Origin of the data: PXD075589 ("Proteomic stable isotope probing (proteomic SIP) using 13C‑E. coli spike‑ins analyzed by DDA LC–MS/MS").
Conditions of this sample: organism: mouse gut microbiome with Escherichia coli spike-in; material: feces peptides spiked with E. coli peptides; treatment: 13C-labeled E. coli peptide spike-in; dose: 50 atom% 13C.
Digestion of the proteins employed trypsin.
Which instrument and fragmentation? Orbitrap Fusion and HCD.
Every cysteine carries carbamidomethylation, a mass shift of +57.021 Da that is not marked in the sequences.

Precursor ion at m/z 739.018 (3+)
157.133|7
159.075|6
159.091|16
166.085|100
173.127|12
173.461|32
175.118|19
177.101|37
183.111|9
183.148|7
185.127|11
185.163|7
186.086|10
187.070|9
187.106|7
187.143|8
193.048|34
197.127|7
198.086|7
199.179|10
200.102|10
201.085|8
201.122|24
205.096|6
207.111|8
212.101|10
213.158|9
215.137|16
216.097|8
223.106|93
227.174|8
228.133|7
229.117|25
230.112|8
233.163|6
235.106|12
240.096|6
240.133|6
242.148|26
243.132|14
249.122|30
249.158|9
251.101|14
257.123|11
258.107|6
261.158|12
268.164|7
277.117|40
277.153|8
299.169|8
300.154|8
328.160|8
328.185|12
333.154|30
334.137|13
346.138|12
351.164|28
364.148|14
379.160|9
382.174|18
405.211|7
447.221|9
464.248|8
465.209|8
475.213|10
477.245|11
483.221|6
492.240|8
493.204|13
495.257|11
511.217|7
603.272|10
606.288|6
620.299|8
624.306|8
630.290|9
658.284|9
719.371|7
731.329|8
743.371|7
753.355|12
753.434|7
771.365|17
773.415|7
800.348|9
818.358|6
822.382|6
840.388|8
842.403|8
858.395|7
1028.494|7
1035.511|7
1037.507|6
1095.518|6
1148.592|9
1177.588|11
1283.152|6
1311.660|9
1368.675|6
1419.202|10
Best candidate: FESFFLSSTQAQQSYLQGF (prob. 99%)
Modifications: none | Elemental formula: C103H143N23O32 | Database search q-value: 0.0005 | Specificity: one end was not made by the enzyme | Order not shown by the fragments: F1-E2, S8-Q12, Q13-Y15
Identified fragments: 166.09 is y1, 205.10 is y2-H2O, 223.11 is y2, 249.12 is a2, 277.12 is b2, 299.17 is internal-LQG, 328.16 is internal-QAQ, 333.15 is y3-H2O, 334.14 is y3-NH3, 346.14 is b3-H2O, 351.16 is y3, 364.15 is b3, 379.16 is internal-QSY, 382.17 is internal-SFF, 405.21 is internal-YLQ, 447.22 is y4-NH3, 464.25 is y4, 483.22 is a4, 492.24 is internal-QSYL, 493.20 is b4-H2O, 495.26 is internal-SFFL, 511.22 is b4, 630.29 is a5, 658.28 is b5, 743.37 is a6, 753.36 is b6-H2O, 771.37 is b6, 840.39 is b7-H2O, 842.40 is y7, 858.40 is b7